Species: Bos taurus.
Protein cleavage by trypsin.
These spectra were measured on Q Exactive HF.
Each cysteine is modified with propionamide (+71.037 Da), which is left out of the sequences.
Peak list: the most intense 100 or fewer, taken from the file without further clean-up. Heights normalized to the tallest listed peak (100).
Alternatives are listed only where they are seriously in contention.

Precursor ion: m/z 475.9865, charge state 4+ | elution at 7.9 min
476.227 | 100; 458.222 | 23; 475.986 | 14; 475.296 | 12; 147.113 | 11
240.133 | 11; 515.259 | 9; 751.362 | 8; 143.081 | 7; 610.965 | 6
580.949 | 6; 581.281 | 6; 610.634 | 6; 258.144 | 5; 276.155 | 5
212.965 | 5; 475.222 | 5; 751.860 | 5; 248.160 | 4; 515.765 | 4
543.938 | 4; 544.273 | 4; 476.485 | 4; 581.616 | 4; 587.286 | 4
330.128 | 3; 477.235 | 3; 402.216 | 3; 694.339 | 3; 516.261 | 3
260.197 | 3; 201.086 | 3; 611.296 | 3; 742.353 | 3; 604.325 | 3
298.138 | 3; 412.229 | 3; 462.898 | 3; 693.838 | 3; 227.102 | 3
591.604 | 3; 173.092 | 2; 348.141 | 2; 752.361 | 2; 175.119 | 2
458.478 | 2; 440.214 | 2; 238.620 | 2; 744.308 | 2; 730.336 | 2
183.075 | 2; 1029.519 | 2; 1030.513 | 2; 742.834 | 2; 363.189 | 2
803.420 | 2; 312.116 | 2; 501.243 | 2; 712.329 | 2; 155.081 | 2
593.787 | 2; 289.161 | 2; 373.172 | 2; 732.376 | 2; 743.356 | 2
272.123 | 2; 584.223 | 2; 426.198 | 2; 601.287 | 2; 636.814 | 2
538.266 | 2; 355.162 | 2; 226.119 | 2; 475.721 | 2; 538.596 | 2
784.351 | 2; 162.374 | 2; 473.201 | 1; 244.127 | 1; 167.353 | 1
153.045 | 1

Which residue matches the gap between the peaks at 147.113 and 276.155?
The gap amounts to 129.042; the matching residue is glutamate (E) at residue mass 129.043.

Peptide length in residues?
Residue count: 18.

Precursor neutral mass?
A neutral mass of 1899.917 Da follows from (m/z − 1.00728) × 4.

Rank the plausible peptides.
AAEKDGGDKPEAQKP(+15.99)SEK - fairly confident, 90%

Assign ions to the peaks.
b2	143.081
y1	147.113
y3-H2O(2+)	173.092
int(AE-H2O)	183.075
int(AE)	201.086
int(PE)	227.102
y4(2+)	238.620
a3	244.127
y2-H2O	258.144
b3	272.123
y2	276.155
int(PEA)	298.138
int(P(+15.99)SE-H2O)	312.116
int(P(+15.99)SE)	330.128
int(EKD-H2O)	355.162
y3	363.189
int(EKD)	373.172
y7(2+)	402.216
int(PEAQ)	426.198
y4-H2O	458.222
y13(3+)	462.898
p(4+)	475.986
y14(3+)	501.243
y9(2+)	515.259
y9(2+) M+1	515.765
y15(3+)	543.938
y15(3+) M+1	544.273
y5	604.325
y17(3+)	610.634
y17(3+) M+1	610.965
y17(3+) M+2	611.296
y11(2+)	636.814
y13(2+)	693.838
y13(2+) M+1	694.339
y6	732.376
y14-H2O(2+)	742.353
y14-NH3(2+)	742.834
b8	744.308
y14(2+)	751.362
y14(2+) M+1	751.860
y14(2+) M+2	752.361
y7	803.420
y9	1029.519

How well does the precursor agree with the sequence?
The expected m/z is 475.9866, making the error -0.3 ppm.